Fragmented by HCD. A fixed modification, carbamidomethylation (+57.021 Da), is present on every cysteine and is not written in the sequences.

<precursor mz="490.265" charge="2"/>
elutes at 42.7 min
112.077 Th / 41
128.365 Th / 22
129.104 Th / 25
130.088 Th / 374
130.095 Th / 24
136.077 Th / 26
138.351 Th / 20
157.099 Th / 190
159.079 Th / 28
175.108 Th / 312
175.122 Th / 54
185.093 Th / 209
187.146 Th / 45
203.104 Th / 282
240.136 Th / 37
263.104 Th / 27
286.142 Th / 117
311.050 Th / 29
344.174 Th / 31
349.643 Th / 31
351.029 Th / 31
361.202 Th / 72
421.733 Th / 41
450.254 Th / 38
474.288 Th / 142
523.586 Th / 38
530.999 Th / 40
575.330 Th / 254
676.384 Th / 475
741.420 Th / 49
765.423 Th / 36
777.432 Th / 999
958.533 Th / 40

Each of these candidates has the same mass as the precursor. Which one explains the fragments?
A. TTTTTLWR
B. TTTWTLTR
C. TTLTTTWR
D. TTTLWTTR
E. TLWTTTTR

(A)
A count of matched b and y ions gives 7 for A, 4 for B, 4 for C, 4 for D and 1 for E.

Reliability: 99%
Peak annotations: y1 at 175.12; y2 at 361.20; y3 at 474.29; y4 at 575.33; y5 at 676.38; y6 at 777.43; b2 at 203.10; y2-NH3 at 344.17; b2-H2O at 185.09; b3-H2O at 286.14; a2 at 175.11